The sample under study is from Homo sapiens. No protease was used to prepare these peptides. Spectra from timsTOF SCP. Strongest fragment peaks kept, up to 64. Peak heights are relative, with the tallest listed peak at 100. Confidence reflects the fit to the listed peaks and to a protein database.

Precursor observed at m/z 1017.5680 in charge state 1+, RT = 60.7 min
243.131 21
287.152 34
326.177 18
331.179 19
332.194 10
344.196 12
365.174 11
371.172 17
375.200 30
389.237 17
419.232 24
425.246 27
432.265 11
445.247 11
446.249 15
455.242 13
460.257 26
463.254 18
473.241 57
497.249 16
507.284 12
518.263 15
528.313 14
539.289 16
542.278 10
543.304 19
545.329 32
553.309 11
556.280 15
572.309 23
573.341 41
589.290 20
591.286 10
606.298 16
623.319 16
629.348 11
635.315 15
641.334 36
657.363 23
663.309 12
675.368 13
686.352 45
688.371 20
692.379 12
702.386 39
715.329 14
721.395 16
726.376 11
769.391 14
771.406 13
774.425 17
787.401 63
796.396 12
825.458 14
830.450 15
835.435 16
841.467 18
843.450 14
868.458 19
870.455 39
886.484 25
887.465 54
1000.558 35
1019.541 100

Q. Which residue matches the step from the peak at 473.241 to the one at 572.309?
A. The residue mass of valine (V) is 99.068, which matches the gap of 99.068.

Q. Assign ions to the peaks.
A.
  326.177 internal-PVE
  344.196 b3+
  425.246 internal-PVEV
  445.247 a4+
  473.241 b4+
  539.289 internal-PVEVN
  545.329 y5+
  572.309 b5+
  686.352 b6+
  769.391 b7-H2O+
  787.401 b7+
  868.458 b8-H2O+

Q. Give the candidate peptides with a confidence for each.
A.
* FPVEVNTVL (99%)

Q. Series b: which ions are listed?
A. b3, b4, b5, b6 and b7.

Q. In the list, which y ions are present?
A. y5.